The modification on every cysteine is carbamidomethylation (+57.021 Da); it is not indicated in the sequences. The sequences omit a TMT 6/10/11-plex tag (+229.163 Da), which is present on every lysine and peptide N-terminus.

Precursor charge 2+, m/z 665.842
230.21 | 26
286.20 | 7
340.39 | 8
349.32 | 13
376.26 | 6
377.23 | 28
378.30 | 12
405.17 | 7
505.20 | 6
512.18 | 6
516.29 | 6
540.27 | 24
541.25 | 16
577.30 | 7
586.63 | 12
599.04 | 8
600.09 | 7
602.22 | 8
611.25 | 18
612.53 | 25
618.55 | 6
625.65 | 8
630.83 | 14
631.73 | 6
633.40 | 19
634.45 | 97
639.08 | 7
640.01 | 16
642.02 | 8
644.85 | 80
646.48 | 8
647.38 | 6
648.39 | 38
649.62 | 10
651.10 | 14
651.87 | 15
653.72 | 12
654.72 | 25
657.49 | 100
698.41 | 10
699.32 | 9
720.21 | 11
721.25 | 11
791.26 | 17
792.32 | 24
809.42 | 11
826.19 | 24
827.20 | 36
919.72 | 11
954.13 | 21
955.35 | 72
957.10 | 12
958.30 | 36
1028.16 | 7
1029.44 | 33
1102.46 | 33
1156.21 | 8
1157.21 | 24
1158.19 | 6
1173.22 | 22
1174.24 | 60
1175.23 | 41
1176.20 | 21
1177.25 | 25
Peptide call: FYASQMAQR
Posterior probability: 99%
Not ruled out: none
PTMs: only the fixed ones; Elemental formula: C56[13C]4H92N15[15N]O16S; Monoisotopic mass: 1329.6702 Da; Share of listed intensity explained: 15%; Cleavages seen: 5 of 8; Protein: Insulin-like growth factor 2 mRNA-binding protein 1 (IGF2BP1, Q9NZI8); Species: Homo sapiens; Precursor neutral mass: 1329.669 Da; Cleavage: one end was not made by the enzyme
Peak annotations:
| m/z | ion |
|---|---|
| 505.20 | y4+ |
| 633.40 | y5+ |
| 720.21 | y6+ |
| 791.26 | y7+ |
| 377.23 | b1+ |
| 540.27 | b2+ |
| 611.25 | b3+ |
| 698.41 | b4+ |
| 826.19 | b5+ |
| 286.20 | y2-NH3+ |
| 809.42 | b5-NH3+ |
| 349.32 | a1+ |
| 512.18 | a2+ |

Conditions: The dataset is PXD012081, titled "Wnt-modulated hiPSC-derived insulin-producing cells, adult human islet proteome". This sample is of Homo sapiens origin. Digested with trypsin. Instrument = Orbitrap Fusion; fragmentation = CID. Expect fragment mass errors of up to 0.5 m/z.